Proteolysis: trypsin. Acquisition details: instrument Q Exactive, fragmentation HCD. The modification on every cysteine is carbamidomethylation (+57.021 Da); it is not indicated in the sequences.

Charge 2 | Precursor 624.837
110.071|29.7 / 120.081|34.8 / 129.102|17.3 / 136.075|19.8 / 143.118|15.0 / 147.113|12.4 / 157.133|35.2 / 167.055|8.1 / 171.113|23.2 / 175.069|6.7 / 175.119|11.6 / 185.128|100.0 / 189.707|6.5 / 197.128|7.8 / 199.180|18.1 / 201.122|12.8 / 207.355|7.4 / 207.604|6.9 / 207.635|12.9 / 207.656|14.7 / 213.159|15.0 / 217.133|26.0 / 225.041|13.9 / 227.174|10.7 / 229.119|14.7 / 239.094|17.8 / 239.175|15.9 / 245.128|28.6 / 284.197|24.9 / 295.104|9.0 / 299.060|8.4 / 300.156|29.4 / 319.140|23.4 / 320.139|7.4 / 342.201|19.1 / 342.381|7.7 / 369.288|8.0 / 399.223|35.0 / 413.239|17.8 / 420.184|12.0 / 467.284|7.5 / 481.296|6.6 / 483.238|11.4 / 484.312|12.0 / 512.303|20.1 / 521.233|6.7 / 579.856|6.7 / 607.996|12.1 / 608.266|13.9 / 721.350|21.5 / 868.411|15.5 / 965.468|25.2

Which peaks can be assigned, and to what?
ion	m/z
imm(H)	110.07
imm(F)	120.08
imm(Y)	136.08
internal-AV-CO	143.12
a2+	157.13
internal-AV	171.11
b2+	185.13
internal-VP	197.13
internal-IS	201.12
internal-PF-CO	217.13
internal-PF	245.13
b3+	284.20
y2+	319.14
y3+	420.18
y8++	483.24
y4+	521.23
y5+	608.27
y6+	721.35
y7+	868.41
y8+	965.47

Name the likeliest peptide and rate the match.
IAVPFISTTHY 0.99

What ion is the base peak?
The peak at m/z 185.128 is the ion b2+, which here means the first 2 residues (IA), charge 1+.

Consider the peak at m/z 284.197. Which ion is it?
Ion: b3+. m/z: 284.197. Corresponds to the first 3 residues (IAV), charge 1+.